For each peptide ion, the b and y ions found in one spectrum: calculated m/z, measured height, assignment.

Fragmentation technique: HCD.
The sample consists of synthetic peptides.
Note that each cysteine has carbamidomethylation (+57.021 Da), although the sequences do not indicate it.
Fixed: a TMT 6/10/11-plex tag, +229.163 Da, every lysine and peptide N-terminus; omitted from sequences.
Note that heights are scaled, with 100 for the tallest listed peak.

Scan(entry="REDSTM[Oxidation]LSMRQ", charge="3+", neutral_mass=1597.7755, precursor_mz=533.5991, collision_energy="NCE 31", peakList={
    315.674: (100.0, "b(3)(2+)"),
    521.250: (16.0, "y(4)"),
    147.076: (15.0, "y(1)"),
    634.334: (12.0, "y(5)"),
    969.449: (11.0, "y(8)"),
    583.290: (8.0, "b(8)(2+)"),
    359.190: (7.0, "b(4)(2+)"),
    483.232: (6.0, "b(6)(2+)"),
    409.714: (4.0, "b(5)(2+)"),
    434.218: (4.0, "y(3)"),
    539.774: (4.0, "b(7)(2+)"),
    717.373: (4.0, "b(4)"),
    258.161: (3.0, "b(2)(2+)"),
    648.810: (3.0, "b(9)(2+)"),
    781.370: (3.0, "y(6)"),
    818.421: (3.0, "b(5)"),
    391.188: (2.0, "y(6)(2+)"),
    882.417: (2.0, "y(7)"),
    303.178: (1.0, "y(2)")
})

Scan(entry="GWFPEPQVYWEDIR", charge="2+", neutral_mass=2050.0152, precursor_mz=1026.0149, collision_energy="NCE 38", peakList={
    288.203: (100.0, "y(2)"),
    473.271: (42.0, "b(2)"),
    287.192: (35.0, "b(1)"),
    620.339: (25.0, "b(3)"),
    175.119: (23.0, "y(1)"),
    846.435: (11.0, "b(5)"),
    1205.595: (10.0, "y(9)"),
    1431.690: (8.0, "y(11)"),
    403.230: (6.0, "y(3)"),
    881.415: (3.0, "y(6)"),
    1071.546: (3.0, "b(7)"),
    718.352: (2.0, "y(5)"),
    980.484: (2.0, "y(7)"),
    1170.615: (2.0, "b(8)"),
    532.273: (1.0, "y(4)"),
    1334.638: (1.0, "y(10)"),
    1578.759: (1.0, "y(12)")
})

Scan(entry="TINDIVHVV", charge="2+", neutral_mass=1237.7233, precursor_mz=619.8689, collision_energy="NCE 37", peakList={
    673.372: (100.0, "b(4)"),
    885.524: (99.0, "b(6)"),
    786.456: (75.0, "b(5)"),
    511.795: (27.0, "b(7)(2+)"),
    354.214: (19.0, "y(3)"),
    444.302: (7.0, "b(2)"),
    331.218: (6.0, "b(1)"),
    558.345: (5.0, "b(3)"),
    217.155: (4.0, "y(2)"),
    561.329: (3.0, "b(8)(2+)"),
    453.282: (1.0, "y(4)")
})

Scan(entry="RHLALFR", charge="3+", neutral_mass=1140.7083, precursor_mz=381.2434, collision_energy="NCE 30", peakList={
    506.309: (100.0, "y(4)"),
    175.119: (62.0, "y(1)"),
    435.271: (29.0, "y(3)"),
    193.639: (26.0, "b(1)(2+)"),
    619.393: (25.0, "y(5)"),
    410.771: (24.0, "b(5)(2+)"),
    253.658: (21.0, "y(4)(2+)"),
    354.229: (21.0, "b(4)(2+)"),
    386.271: (16.0, "b(1)"),
    378.729: (13.0, "y(6)(2+)"),
    484.306: (13.0, "b(6)(2+)"),
    310.200: (11.0, "y(5)(2+)"),
    322.187: (11.0, "y(2)"),
    756.452: (9.0, "y(6)"),
    318.711: (6.0, "b(3)(2+)"),
    707.451: (2.0, "b(4)"),
    820.535: (2.0, "b(5)")
})

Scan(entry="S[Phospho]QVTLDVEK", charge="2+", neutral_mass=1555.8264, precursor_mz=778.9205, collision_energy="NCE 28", peakList={
    604.387: (100.0, "y(3)"),
    933.545: (59.0, "y(6)"),
    376.276: (56.0, "y(1)"),
    397.169: (48.0, "b(1)"),
    719.414: (48.0, "y(4)"),
    953.454: (42.0, "b(6)"),
    624.296: (40.0, "b(3)"),
    505.318: (38.0, "y(2)"),
    832.498: (37.0, "y(5)"),
    1160.672: (31.0, "y(8)"),
    1032.614: (24.0, "y(7)"),
    1181.565: (9.0, "b(8)"),
    525.227: (6.0, "b(2)"),
    838.427: (5.0, "b(5)"),
    1052.523: (5.0, "b(7)")
})

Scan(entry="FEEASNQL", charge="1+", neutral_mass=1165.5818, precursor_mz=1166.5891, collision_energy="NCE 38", peakList={
    635.324: (100.0, "b(3)"),
    506.281: (73.0, "b(2)"),
    377.239: (49.0, "b(1)"),
    706.361: (43.0, "b(4)"),
    793.393: (25.0, "b(5)"),
    907.436: (20.0, "b(6)"),
    1035.495: (6.0, "b(7)"),
    260.160: (1.0, "y(2)")
})

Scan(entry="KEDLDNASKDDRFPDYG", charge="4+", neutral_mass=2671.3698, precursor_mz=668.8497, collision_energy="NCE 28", peakList={
    602.007: (100.0, "b(10)(3+)"),
    416.252: (54.7, "b(3)(2+)"),
    640.349: (46.7, "b(11)(3+)"),
    530.308: (34.7, "b(5)(2+)"),
    869.379: (24.0, "y(7)"),
    921.447: (22.7, "y(14)(2+)"),
    807.391: (20.0, "y(12)(2+)"),
    754.352: (13.3, "y(6)"),
    358.739: (9.3, "b(2)(2+)"),
    692.383: (8.0, "b(12)(3+)"),
    587.329: (5.3, "b(6)(2+)"),
    294.218: (4.0, "b(1)(2+)"),
    451.182: (4.0, "y(4)"),
    472.794: (4.0, "b(4)(2+)"),
    563.664: (4.0, "b(9)(3+)"),
    598.251: (4.0, "y(5)"),
    741.406: (4.0, "b(13)(3+)"),
    864.905: (4.0, "y(13)(2+)"),
    978.960: (4.0, "y(15)(2+)"),
    239.103: (2.7, "y(2)"),
    750.370: (2.7, "y(11)(2+)")
})

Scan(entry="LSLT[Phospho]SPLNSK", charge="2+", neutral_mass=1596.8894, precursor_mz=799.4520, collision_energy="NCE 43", peakList={
    343.254: (100.0, "b(1)"),
    376.276: (73.0, "y(1)"),
    430.286: (68.0, "b(2)"),
    787.488: (45.0, "y(5)"),
    463.308: (32.0, "y(2)"),
    577.351: (29.0, "y(3)"),
    543.370: (21.0, "b(3)"),
    874.520: (20.0, "y(6)"),
    690.435: (6.0, "y(4)")
})

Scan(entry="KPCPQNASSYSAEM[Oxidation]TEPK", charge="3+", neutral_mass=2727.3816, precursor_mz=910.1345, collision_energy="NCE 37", peakList={
    473.328: (100.0, "y(2)"),
    587.428: (46.0, "b(1)"),
    592.337: (39.0, "b(6)(2+)"),
    627.855: (23.0, "b(7)(2+)"),
    671.371: (22.0, "b(8)(2+)"),
    714.887: (22.0, "b(9)(2+)"),
    535.315: (15.0, "b(5)(2+)"),
    602.371: (14.0, "y(3)"),
    703.419: (14.0, "y(4)"),
    376.276: (11.0, "y(1)"),
    839.935: (11.0, "b(11)(2+)"),
    422.759: (8.0, "b(3)(2+)"),
    939.975: (8.0, "b(13)(2+)"),
    796.419: (7.0, "b(10)(2+)"),
    875.453: (5.0, "b(12)(2+)"),
    844.512: (4.0, "b(3)"),
    850.454: (4.0, "y(5)"),
    979.497: (4.0, "y(6)"),
    1050.534: (4.0, "y(7)"),
    294.218: (3.0, "b(1)(2+)")
})

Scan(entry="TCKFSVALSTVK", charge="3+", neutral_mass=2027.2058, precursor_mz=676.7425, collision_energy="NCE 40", peakList={
    541.807: (100.0, "b(5)(2+)"),
    626.860: (88.0, "b(7)(2+)"),
    376.276: (81.0, "y(1)"),
    591.341: (69.0, "b(6)(2+)"),
    663.424: (67.0, "y(4)"),
    847.545: (42.0, "y(6)"),
    776.508: (36.0, "y(5)"),
    475.344: (35.0, "y(2)"),
    683.402: (32.0, "b(8)(2+)"),
    576.392: (30.0, "y(3)"),
    498.291: (25.0, "b(4)(2+)"),
    726.918: (21.0, "b(9)(2+)"),
    1033.646: (15.0, "y(8)"),
    1181.675: (15.0, "b(6)"),
    424.757: (13.0, "b(3)(2+)"),
    331.218: (12.0, "b(1)"),
    1082.607: (11.0, "b(5)"),
    1252.712: (11.0, "b(7)"),
    849.505: (10.0, "y(11)(2+)"),
    946.613: (10.0, "y(7)"),
    995.575: (10.0, "b(4)"),
    1180.714: (10.0, "y(9)"),
    491.249: (7.0, "b(2)"),
    769.490: (6.0, "y(10)(2+)"),
    1365.797: (5.0, "b(8)"),
    1452.828: (3.0, "b(9)"),
    332.216: (2.0, "y(4)(2+)"),
    826.976: (2.0, "b(11)(2+)"),
    1553.876: (2.0, "b(10)")
})

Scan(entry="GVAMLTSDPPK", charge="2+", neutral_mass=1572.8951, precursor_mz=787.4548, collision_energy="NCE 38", peakList={
    570.381: (100.0, "y(3)"),
    376.276: (67.0, "y(1)"),
    1004.528: (38.0, "b(8)"),
    473.328: (31.0, "y(2)"),
    588.338: (30.0, "b(4)"),
    457.297: (27.0, "b(3)"),
    386.260: (22.0, "b(2)"),
    701.422: (14.0, "b(5)"),
    287.192: (12.0, "b(1)"),
    802.469: (7.0, "b(6)"),
    889.501: (3.0, "b(7)"),
    873.488: (1.0, "y(6)")
})